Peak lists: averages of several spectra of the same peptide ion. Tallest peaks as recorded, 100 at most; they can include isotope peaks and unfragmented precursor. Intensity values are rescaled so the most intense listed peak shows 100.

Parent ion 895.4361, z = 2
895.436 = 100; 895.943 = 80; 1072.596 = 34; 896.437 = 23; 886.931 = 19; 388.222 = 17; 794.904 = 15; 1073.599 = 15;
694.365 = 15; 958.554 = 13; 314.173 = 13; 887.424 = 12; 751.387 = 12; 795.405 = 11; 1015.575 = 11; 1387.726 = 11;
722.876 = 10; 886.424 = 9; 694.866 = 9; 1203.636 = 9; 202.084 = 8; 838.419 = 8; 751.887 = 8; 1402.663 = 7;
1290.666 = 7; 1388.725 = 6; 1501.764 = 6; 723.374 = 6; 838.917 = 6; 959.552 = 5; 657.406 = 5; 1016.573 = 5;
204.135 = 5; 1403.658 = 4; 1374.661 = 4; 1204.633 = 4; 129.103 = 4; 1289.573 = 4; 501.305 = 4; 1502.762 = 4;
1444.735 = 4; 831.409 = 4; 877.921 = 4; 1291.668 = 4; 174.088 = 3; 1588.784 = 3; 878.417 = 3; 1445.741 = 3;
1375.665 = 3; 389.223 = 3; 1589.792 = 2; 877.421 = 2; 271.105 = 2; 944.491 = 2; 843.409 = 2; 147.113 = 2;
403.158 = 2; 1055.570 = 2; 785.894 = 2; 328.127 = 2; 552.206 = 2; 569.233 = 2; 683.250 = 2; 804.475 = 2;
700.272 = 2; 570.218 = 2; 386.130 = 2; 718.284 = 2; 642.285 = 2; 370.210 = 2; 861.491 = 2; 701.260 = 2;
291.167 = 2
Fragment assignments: 147.113 y1 +K; 204.135 y2 +G; 291.167 y3 +S; 388.222 y4 +P; 501.305 y5 +L; 657.406 y6 +R; 804.475 y7 +F; 861.491 y8 +G; 958.554 y9 +P; 1015.575 y10 +G; 1072.596 y11 +G; 1203.636 y12 +M; 1290.666 y13 +S; 1387.726 y14 +P; 694.365 y14²⁺; 1444.735 y15 +G; 722.876 y15²⁺; 1501.764 y16 +G; 751.387 y16²⁺; 1588.784 y17 +S; 794.904 y17²⁺; 838.419 y18²⁺ +S; 202.084 b2 +NS; 403.158 b5 +SGG; 718.284 b8 +PSM; 1289.573 b14; 1402.663 b15 +L; 129.103 y1-H2O; 370.210 y4-H2O; 1055.570 y11-NH3; 785.894 y17-H2O²⁺; 271.105 b3-H2O; 328.127 b4-H2O; 386.130 b5-NH3; 569.233 b7-H2O; 570.218 b7-NH3; 700.272 b8-H2O; 701.260 b8-NH3; 174.088 a2; 1374.661 a15; 886.424 p-H2O²⁺; 886.931 p-NH3²⁺; 895.436 p²⁺; 389.223 y4 M+1; 694.866 y14²⁺ M+1; 723.374 y15²⁺ M+1; 751.887 y16²⁺ M+1; 795.405 y17²⁺ M+1; 838.917 y18²⁺ M+1; 887.424 p-NH3²⁺ M+1; 895.943 p²⁺ M+1; 896.437 p²⁺ M+2; 959.552 y9 M+1; 1016.573 y10 M+1; 1073.599 y11 M+1; 1204.633 y12 M+1; 1291.668 y13 M+1; 1375.665 a15 M+1; 1388.725 y14 M+1; 1403.658 b15 M+1; 1445.741 y15 M+1; 1502.762 y16 M+1; 1589.792 y17 M+1
What it could be:
  NSSGGPSMGGPGFRLPSGK, confident, 99%
Monoisotopic mass: 1788.8577 Da
Bond coverage: 18 of 18
Source protein: Uncharacterized protein YpfJ (ypfJ, P64429)
Residues: 17-35
Residues whose order the peaks leave open: none

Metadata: The material is from Escherichia coli. The spectra were recorded with HCD fragmentation.